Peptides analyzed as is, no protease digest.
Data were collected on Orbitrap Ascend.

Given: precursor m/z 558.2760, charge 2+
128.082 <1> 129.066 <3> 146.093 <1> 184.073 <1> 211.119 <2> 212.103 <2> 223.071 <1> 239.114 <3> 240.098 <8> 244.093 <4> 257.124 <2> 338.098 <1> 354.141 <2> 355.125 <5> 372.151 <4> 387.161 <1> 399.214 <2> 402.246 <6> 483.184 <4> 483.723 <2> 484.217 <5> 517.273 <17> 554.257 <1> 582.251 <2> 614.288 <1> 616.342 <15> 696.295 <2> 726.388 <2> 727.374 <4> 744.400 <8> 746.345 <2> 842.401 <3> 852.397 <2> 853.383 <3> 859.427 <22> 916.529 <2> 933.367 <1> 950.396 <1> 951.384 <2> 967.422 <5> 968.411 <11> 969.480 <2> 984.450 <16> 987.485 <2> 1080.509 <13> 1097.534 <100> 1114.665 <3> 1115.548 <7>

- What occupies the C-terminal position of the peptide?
  The residue is leucine or isoleucine (L/I).

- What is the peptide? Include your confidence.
  QQDQVDRNI
Confidence: very strong, 99%
Runners-up: none found

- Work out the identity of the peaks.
  - 239.114: b2-H2O
- 240.098: b2-NH3
- 244.093: int(QD)
- 257.124: b2
- 354.141: b3-H2O
- 355.125: b3-NH3
- 372.151: b3
- 402.246: y3
- 483.184: b4-NH3
- 483.723: b8-H2O²⁺
- 484.217: b8-NH3²⁺
- 517.273: y4
- 582.251: b5-NH3
- 616.342: y5
- 696.295: b6-H2O
- 726.388: y6-H2O
- 727.374: y6-NH3
- 744.400: y6
- 842.401: y7-NH3
- 852.397: b7-H2O
- 853.383: b7-NH3
- 859.427: y7
- 967.422: b8-NH3
- 969.480: y8-H2O
- 984.450: b8
- 987.485: y8
- 1115.548: precursor

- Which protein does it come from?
  Non-POU domain-containing octamer-binding protein (NONO, Q15233), residues 281 to 289.

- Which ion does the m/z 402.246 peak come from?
  Assignment for m/z 402.246: y3, i.e. the last 3 residues (RNI), charge 1+.

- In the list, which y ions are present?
  y3, y4, y5, y6, y7 and y8.

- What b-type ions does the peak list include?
  b2, b3 and b8.